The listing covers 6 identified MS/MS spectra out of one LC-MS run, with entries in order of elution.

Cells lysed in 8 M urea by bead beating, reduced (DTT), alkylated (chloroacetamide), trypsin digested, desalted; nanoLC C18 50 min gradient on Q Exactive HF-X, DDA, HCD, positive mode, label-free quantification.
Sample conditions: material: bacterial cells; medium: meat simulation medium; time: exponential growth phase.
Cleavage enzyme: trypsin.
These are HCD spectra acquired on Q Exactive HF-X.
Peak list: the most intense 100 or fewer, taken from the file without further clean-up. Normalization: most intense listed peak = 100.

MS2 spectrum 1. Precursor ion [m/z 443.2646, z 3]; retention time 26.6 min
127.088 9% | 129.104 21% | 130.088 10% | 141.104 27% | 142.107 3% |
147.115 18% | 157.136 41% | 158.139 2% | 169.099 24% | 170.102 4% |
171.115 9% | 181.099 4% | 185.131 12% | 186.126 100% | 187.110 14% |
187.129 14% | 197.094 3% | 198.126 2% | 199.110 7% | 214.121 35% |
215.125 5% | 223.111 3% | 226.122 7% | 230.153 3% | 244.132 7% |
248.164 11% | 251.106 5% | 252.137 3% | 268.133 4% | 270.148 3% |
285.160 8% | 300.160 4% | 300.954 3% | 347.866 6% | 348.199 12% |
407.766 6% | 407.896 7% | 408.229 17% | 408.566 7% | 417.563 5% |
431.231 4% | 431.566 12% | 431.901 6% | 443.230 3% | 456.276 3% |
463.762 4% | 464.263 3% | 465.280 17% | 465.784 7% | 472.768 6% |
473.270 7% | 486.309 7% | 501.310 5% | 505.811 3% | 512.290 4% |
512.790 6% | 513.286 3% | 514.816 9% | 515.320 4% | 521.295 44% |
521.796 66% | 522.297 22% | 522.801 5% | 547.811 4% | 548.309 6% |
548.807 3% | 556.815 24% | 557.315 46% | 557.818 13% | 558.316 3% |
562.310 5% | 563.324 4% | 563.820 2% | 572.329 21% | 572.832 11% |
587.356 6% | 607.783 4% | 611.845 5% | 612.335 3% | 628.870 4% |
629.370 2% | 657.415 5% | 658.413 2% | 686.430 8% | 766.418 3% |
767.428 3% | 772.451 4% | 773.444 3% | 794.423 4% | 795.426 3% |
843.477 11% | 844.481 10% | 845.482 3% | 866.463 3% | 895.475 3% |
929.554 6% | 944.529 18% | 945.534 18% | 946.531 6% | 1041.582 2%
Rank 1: ALDVDKVTPNKK
Est. probability: 99%
Modifications: none; Formula: C58H102N16O19; Order taken from the database: P9-K11
Assigned peaks: 147.115 y1 | 486.309 y4 | 587.356 y5 | 686.430 y6 | 407.766 y7^2 | 929.554 y8 | 465.280 y8^2 | 514.816 y9^2 | 572.329 y10^2 | 628.870 y11^2 | 185.131 b2 | 300.160 b3 | 129.104 y1-H2O | 130.088 y1-NH3 | 456.276 y8-H2O^2 | 505.811 y9-H2O^2 | 563.324 y10-H2O^2 | 157.136 a2 | 158.139 a2 isotope | 465.784 y8^2 isotope | 515.320 y9^2 isotope | 563.820 y10-H2O^2 isotope | 572.832 y10^2 isotope | 629.370 y11^2 isotope
Apparently also in the isolation window: NVAPTADRPGVTK (3+), giving 214.121 b2 | 248.164 y2 | 285.160 b3 | 501.310 y5 | 657.415 y6 | 843.477 y8 | 944.529 y9 | 1041.582 y10

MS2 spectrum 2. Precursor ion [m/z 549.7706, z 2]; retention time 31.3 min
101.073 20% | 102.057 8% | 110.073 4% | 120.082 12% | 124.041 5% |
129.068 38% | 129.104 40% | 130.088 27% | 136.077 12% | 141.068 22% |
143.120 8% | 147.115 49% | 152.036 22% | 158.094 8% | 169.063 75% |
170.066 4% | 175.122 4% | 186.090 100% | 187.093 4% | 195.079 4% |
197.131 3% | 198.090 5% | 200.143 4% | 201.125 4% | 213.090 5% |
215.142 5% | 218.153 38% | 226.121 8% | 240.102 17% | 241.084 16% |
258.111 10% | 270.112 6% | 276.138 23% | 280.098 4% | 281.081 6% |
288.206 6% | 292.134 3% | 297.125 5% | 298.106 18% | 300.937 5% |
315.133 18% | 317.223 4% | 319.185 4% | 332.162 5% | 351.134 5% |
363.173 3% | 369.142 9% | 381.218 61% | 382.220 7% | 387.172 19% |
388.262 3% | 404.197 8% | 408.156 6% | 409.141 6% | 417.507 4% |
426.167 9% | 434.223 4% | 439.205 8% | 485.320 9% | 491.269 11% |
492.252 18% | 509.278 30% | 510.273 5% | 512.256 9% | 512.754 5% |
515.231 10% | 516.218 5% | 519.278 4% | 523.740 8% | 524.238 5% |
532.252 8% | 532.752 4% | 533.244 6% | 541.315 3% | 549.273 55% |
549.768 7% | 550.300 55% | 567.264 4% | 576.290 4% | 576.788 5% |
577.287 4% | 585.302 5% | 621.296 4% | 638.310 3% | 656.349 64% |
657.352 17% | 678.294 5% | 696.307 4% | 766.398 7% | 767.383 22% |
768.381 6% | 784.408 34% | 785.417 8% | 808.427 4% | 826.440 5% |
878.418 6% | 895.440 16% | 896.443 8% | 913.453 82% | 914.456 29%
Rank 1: GQEQFQYAK
Est. probability: 99%
Modifications: none; Formula: C49H71N13O16; Order taken from the database: G1-Q2
Assigned peaks: 147.115 y1 | 218.153 y2 | 381.218 y3 | 509.278 y4 | 656.349 y5 | 784.408 y6 | 913.453 y7 | 186.090 b2 | 315.133 b3 | 129.104 y1-H2O | 130.088 y1-NH3 | 200.143 y2-H2O | 201.125 y2-NH3 | 491.269 y4-H2O | 492.252 y4-NH3 | 767.383 y6-NH3 | 895.440 y7-H2O | 512.256 y8-H2O^2 | 169.063 b2-NH3 | 297.125 b3-H2O | 298.106 b3-NH3 | 426.167 b4-NH3 | 158.094 a2 | 549.768 p^2 | 240.102 internal QE-H2O | 258.111 internal QE | 276.138 internal QF | 292.134 internal QY | 363.173 internal QYA | 404.197 internal QFQ | 439.205 internal FQY | 533.244 internal QEQF | 567.264 internal QFQY | 101.073 imm. Q | 102.057 imm. E | 120.082 imm. F | 136.077 imm. Y | 170.066 b2-NH3 isotope | 187.093 b2 isotope | 382.220 y3 isotope | 512.754 y8-H2O^2 isotope | 657.352 y5 isotope | 768.381 y6-NH3 isotope | 785.417 y6 isotope | 896.443 y7-H2O isotope | 914.456 y7 isotope

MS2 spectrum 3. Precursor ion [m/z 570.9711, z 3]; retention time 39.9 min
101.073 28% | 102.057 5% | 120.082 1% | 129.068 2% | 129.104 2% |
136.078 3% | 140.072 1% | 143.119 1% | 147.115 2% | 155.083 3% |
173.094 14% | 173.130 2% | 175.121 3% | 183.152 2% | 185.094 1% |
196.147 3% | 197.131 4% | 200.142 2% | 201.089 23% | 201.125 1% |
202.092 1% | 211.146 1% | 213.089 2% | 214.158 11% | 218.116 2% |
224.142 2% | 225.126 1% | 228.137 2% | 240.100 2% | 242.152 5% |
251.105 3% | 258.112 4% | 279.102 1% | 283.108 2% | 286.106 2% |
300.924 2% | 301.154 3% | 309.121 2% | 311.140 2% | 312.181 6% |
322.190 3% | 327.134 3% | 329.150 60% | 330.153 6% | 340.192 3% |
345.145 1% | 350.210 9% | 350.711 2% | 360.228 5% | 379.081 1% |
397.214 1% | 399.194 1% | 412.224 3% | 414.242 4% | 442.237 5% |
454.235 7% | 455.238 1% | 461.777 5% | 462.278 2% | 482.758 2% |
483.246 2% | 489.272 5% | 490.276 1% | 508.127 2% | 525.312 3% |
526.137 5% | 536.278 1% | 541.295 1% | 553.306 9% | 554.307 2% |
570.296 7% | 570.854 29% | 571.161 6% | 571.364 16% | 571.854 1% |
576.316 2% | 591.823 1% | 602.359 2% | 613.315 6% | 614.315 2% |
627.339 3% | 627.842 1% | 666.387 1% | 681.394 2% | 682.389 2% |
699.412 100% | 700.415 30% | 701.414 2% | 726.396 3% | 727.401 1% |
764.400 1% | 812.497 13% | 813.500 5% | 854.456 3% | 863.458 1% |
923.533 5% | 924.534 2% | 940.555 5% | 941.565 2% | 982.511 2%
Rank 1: ETNIATVQQISVDHR
Est. probability: 90%
Modifications: none; Formula: C71H119N23O26; Order taken from the database: E1-N3, S11-D13
Assigned peaks: 175.121 y1 | 312.181 y2 | 613.315 y5 | 726.396 y6 | 854.456 y7 | 982.511 y8 | 541.295 y9^2 | 591.823 y10^2 | 627.339 y11^2 | 345.145 b3 | 482.758 y8-H2O^2 | 483.246 y8-NH3^2 | 213.089 b2-H2O | 327.134 b3-H2O | 102.057 a1 | 101.073 imm. Q | 614.315 y5 isotope | 627.842 y11^2 isotope | 727.401 y6 isotope

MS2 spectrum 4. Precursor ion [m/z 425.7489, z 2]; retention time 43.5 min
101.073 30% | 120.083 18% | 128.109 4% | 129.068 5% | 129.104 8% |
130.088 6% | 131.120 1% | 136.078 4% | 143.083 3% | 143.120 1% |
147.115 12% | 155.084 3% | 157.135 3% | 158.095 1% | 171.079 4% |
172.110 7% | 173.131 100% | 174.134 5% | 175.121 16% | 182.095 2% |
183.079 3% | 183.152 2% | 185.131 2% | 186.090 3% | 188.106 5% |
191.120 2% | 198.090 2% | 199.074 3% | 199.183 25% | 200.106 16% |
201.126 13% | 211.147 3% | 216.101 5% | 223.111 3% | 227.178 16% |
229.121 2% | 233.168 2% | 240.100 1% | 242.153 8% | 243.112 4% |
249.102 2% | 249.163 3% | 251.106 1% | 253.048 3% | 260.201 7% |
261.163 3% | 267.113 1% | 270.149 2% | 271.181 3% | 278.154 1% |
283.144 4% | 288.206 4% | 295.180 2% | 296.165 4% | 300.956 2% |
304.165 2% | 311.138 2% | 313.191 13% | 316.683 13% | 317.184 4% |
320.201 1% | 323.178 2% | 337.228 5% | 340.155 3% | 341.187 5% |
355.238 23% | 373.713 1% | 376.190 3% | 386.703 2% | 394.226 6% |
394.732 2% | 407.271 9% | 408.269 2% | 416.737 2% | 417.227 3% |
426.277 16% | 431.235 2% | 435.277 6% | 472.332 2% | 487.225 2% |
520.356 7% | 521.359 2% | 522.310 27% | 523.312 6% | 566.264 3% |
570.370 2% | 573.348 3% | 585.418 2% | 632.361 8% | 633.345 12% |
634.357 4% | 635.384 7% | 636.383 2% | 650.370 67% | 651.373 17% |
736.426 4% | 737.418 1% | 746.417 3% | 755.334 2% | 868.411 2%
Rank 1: SIQSFIR
Est. probability: 98%
Modifications: none; Formula: C38H63N11O11; Order taken from the database: S1-I2
Assigned peaks: 175.121 y1 | 288.206 y2 | 435.277 y3 | 522.310 y4 | 650.370 y5 | 201.126 b2 | 158.095 y1-NH3 | 271.181 y2-NH3 | 632.361 y5-H2O | 633.345 y5-NH3 | 316.683 y5-H2O^2 | 173.131 a2 | 188.106 internal QS-CO | 198.090 internal QS-H2O | 216.101 internal QS | 233.168 internal FI-CO | 242.153 internal IQ | 261.163 internal FI | 101.073 imm. Q | 120.083 imm. F | 174.134 a2 isotope | 317.184 y5-H2O^2 isotope | 523.312 y4 isotope | 651.373 y5 isotope

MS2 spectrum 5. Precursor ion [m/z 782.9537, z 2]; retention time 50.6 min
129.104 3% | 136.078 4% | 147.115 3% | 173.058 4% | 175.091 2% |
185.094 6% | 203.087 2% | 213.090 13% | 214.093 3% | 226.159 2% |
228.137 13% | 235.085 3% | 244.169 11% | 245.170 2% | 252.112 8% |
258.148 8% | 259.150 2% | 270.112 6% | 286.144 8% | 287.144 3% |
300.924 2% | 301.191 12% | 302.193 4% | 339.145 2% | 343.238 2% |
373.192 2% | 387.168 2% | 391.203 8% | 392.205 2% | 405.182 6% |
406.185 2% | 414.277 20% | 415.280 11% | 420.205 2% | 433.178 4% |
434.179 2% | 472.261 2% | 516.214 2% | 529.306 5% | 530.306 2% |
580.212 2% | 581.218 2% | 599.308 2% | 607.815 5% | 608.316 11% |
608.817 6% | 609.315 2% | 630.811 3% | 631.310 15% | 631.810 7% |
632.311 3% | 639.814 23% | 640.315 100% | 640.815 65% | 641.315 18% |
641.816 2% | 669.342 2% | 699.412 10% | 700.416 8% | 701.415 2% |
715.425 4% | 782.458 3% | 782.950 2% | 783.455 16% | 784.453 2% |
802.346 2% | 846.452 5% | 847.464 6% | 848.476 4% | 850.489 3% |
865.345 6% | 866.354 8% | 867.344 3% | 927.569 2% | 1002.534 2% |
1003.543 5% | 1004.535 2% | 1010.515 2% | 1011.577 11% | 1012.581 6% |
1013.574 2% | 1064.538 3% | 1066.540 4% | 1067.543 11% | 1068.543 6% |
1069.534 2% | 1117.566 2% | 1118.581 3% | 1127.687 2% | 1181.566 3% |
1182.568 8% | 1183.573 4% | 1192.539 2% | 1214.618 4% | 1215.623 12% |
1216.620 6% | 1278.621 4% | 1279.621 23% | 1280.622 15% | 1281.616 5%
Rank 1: NHSVTVLVPQFVPK
Est. probability: 90%
Modifications: none; Formula: C73H117N19O19; Order taken from the database: N1-H2, T5-V6, L7-V8, P9-F11
Assigned peaks: 147.115 y1 | 244.169 y2 | 343.238 y3 | 715.425 y6 | 927.569 y8 | 1127.687 y10 | 252.112 b2 | 339.145 b3 | 850.489 b8 | 129.104 y1-H2O | 226.159 y2-H2O | 235.085 b2-NH3 | 420.205 b4-H2O | 782.950 p^2 | 245.170 y2 isotope

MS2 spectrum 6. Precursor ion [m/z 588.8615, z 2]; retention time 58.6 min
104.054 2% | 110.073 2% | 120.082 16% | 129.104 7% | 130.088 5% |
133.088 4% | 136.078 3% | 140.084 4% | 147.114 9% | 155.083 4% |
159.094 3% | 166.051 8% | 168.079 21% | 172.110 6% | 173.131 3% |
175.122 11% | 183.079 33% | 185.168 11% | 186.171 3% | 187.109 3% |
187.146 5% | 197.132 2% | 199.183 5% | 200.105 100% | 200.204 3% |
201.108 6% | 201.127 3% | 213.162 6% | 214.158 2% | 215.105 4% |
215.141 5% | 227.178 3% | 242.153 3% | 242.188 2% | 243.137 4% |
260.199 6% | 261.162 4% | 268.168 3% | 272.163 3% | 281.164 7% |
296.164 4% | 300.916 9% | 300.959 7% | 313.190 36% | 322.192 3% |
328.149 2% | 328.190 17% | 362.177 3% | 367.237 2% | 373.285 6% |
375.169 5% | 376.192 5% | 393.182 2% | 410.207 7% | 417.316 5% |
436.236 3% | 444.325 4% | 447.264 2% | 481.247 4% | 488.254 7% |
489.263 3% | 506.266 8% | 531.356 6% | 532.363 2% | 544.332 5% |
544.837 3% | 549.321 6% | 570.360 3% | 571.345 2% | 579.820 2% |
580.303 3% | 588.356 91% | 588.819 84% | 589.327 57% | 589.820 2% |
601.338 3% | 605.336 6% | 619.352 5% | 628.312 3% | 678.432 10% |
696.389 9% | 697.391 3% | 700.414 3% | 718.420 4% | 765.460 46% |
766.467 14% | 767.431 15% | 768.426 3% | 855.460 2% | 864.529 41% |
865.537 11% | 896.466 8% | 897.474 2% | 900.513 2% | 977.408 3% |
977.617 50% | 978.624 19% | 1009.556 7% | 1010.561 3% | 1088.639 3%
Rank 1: AQLVSFSALLK
Est. probability: 99%
Modifications: none; Formula: C55H93N13O15; Order taken from the database: A1-Q2
Assigned peaks: 147.114 y1 | 260.199 y2 | 373.285 y3 | 444.325 y4 | 531.356 y5 | 678.432 y6 | 765.460 y7 | 864.529 y8 | 977.617 y9 | 200.105 b2 | 313.190 b3 | 129.104 y1-H2O | 130.088 y1-NH3 | 242.188 y2-H2O | 1088.639 y10-NH3 | 544.332 y10-H2O^2 | 183.079 b2-NH3 | 296.164 b3-NH3 | 172.110 a2 | 185.168 internal LV-CO | 187.109 internal VS | 199.183 internal LL-CO | 213.162 internal LV | 214.158 internal QL-CO | 227.178 internal LL | 242.153 internal QL | 272.163 internal SAL | 393.182 internal SFSA | 447.264 internal LVSF | 120.082 imm. F | 186.171 internal LV-CO isotope | 201.108 b2 isotope | 532.363 y5 isotope | 544.837 y10-H2O^2 isotope | 766.467 y7 isotope | 865.537 y8 isotope | 978.624 y9 isotope